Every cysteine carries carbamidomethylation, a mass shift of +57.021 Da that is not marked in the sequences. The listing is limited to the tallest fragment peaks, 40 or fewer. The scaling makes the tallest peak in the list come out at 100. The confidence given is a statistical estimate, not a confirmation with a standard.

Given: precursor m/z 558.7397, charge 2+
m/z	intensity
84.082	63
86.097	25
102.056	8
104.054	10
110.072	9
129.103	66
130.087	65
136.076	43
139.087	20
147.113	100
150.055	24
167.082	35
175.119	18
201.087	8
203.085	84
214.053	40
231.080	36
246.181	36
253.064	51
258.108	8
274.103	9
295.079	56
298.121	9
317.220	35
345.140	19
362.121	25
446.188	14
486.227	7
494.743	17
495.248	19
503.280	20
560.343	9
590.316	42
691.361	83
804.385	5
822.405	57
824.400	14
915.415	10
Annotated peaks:
- y1, 147.113
- y2, 246.181
- y3, 317.220
- y5, 503.280
- y6, 590.316
- y7, 691.361
- y8, 822.405
- b2, 295.079
- y1-H2O, 129.103
- y1-NH3, 130.087
- y8-H2O, 804.385
- b2-CH4SO, 231.080
- b3-CH4SO, 362.121
- internal EA, 201.087
- internal GEA, 258.108
- internal SGE, 274.103
- internal SGEA, 345.140
- immonium K-NH3, 84.082
- immonium E, 102.056
- immonium M, 104.054
Rank 1: M[Oxidation]M[Oxidation]MTSGEAVK (high, 99%)
PTMs: oxidation on M1 and oxidation on M2 | Calculated monoisotopic mass: 1115.4661 Da | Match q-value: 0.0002 | Neutral mass: 1115.465 Da | Stretches of unproven order: G6-E7

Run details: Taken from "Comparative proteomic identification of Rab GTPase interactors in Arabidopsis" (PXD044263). The sample under study is from Arabidopsis thaliana. Peptides were produced with trypsin as the protease. MS/MS acquired on Q Exactive.